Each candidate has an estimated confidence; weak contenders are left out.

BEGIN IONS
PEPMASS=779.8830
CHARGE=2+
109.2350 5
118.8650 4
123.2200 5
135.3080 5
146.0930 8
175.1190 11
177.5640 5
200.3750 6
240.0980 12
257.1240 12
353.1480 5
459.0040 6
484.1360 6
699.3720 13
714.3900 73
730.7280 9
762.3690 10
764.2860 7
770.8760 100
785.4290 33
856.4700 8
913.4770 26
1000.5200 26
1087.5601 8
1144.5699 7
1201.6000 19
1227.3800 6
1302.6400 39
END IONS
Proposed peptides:
* QQTGGSSGAAPTNVQR [0.99]
Mods: none | Formula: C61H103N23O25 | Precursor error: +1.2 ppm | Bond coverage: 10 of 15 | From protein: Aminoacyl tRNA synthase complex-interacting multifunctional protein 2 (Aimp2, Q8R010) | Position in protein: 286-301 | Stretches of unproven order: P11-Q15
Fragment annotation: y1 (175.1190); b2-NH3 (240.0980); b2 (257.1240); y6 (714.3900); parent-H2O(2+) (770.8760); y7 (785.4290); y8 (856.4700); y9 (913.4770); y10 (1000.5200); y11 (1087.5601); y12 (1144.5699); y13 (1201.6000); y14 (1302.6400)

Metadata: The sample is from Mus musculus. The sample: material: brain. The proteins were cleaved with trypsin. What were the spectra measured on? Q Exactive.